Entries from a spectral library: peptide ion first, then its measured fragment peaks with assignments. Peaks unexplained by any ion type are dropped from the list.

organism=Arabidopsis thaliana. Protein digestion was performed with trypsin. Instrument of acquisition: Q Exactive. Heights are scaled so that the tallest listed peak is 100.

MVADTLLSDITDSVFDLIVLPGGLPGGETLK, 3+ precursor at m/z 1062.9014
- 203.12; I=2 "a2"
- 212.10; I=3 "internal PGG"
- 325.18; I=3 "internal LPGG"
- 341.14; I=2 "internal PGGE"
- 362.17; I=2 "internal VFD"
- 376.18; I=2 "internal FDL"
- 417.18; I=2 "b4"
- 513.28; I=9 "y11^2"
- 518.23; I=2 "b5"
- 569.82; I=3 "y12^2"
- 631.31; I=9 "b6"
- 701.38; I=26 "y7"
- 726.38; I=3 "b7-H2O"
- 744.39; I=10 "b7"
- 813.41; I=2 "b8-H2O"
- 831.42; I=4 "b8"
- 871.48; I=4 "y9"
- 928.50; I=7 "y10"
- 946.45; I=5 "b9"
- 1007.55; I=3 "y11-H2O"
- 1025.55; I=100 "y11"
- 1041.53; I=2 "b10-H2O"
- 1059.53; I=7 "b10"
- 1138.64; I=17 "y12"
- 1160.58; I=3 "b11"
- 1237.71; I=16 "y13"
- 1275.61; I=4 "b12"
- 1344.62; I=6 "b13-H2O"
- 1350.79; I=4 "y14"
- 1362.64; I=4 "b13"
- 1443.69; I=4 "b14-H2O"
- 1461.70; I=3 "b14"
- 1723.80; I=9 "b16"
- 1836.87; I=2 "b17"
Est. probability: 99%

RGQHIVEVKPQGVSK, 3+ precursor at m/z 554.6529
- 147.11; I=14 "y1"
- 234.15; I=15 "y2"
- 240.13; I=19 "b4^2"
- 296.67; I=41 "b5^2"
- 299.17; I=12 "y6-H2O^2"
- 346.20; I=17 "b6^2"
- 410.73; I=39 "b7^2"
- 479.25; I=100 "b4"
- 615.35; I=66 "y6"
- 820.44; I=33 "b7"
- 842.51; I=19 "y8"
- 919.51; I=14 "b8"
- 971.55; I=13 "y9"
- 1070.62; I=18 "y10"
Est. probability: 99%